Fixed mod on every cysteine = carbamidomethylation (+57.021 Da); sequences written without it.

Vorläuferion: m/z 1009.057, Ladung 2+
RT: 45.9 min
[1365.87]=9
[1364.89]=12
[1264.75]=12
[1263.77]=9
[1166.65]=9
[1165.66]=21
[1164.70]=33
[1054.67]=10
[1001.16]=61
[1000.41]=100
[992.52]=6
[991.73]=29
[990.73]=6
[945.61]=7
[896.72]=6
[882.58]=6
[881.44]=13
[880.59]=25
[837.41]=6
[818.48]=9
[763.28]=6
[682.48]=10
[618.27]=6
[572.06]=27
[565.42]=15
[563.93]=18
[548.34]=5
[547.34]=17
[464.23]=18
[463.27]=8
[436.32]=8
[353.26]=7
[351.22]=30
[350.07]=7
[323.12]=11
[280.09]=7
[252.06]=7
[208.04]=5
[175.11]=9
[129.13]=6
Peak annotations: {"y1 +R": 175.11, "y6": 682.48, "y8 +PT": 880.59, "y11 +GVK": 1164.70, "y12 +V": 1263.77, "y13 +T": 1364.89, "y18++": 896.72, "y9-H2O": 990.73, "b3-NH3": 280.09, "b4-NH3": 351.22, "b5-H2O": 463.27, "b5-NH3": 464.23, "b6-NH3": 565.42, "b11-H2O": 991.73, "precursor-H2O++": 1000.41, "y8 13C": 881.44, "y11 13C": 1165.66, "y13 13C": 1365.87}
First choice: QPAALTATVGVKPTYGTVSR [0.90]
Molecular formula: C89H149N25O28
Calculated mass: 2016.1004 Da
Intensity explained: 58%
Bonds covered: 7 of 19
Protein: Glutamyl-tRNA(Gln) amidotransferase subunit A (gatA, I7FB57)
Location: 184-203
Neutral mass: 2016.099 Da

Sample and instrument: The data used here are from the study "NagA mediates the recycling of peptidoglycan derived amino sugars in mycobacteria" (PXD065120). The sample was sourced from Mycolicibacterium smegmatis. Recorded for this sample: material: whole cells; medium: Middlebrook 7H9; time: mid-exponential phase (OD600 0.8); genotype: wild type. Enzyme used for proteolysis: trypsin. For these measurements the instrument was Orbitrap Fusion. Fragment masses are of low resolution, good to about 0.5 m/z.